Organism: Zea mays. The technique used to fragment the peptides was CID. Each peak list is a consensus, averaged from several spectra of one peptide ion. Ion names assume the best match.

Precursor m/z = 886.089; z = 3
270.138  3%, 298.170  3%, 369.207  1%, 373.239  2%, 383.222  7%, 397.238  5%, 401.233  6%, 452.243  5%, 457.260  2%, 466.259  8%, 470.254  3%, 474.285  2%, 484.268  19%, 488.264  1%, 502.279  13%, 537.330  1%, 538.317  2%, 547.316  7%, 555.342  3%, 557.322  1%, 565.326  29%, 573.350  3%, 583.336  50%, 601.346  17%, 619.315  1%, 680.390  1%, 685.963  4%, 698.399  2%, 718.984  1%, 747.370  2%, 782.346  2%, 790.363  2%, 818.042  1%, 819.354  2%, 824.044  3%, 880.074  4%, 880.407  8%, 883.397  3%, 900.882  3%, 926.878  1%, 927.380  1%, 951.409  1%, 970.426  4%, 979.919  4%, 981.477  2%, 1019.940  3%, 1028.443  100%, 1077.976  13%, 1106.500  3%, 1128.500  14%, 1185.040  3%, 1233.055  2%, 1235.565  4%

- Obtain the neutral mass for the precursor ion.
  2655.245 Da = 3 × (m/z − 1.00728).

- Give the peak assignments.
  * 619.315 = y7
* 747.370 = y8
* 981.477 = y10
* 819.354 = y15(2+)
* 900.882 = y16(2+)
* 951.409 = y17(2+)
* 979.919 = y18(2+)
* 1028.443 = y19(2+)
* 1077.976 = y20(2+)
* 1128.500 = y21(2+)
* 1185.040 = y22(2+)
* 790.363 = y22(3+)
* 1235.565 = y23(2+)
* 824.044 = y23(3+)
* 401.233 = b4
* 502.279 = b5
* 601.346 = b6
* 698.399 = b7
* 1019.940 = y19-NH3(2+)
* 270.138 = b3-H2O
* 383.222 = b4-H2O
* 484.268 = b5-H2O
* 583.336 = b6-H2O
* 680.390 = b7-H2O
* 373.239 = a4
* 474.285 = a5
* 573.350 = a6
* 880.074 = parent-H2O(3+)
* 880.407 = parent-NH3(3+)
* 298.170 = int. TVP

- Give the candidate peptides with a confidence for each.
  SVTLTVPGTYGFYC[Carbamidomethyl]EPHQGAGMVGK - 0.99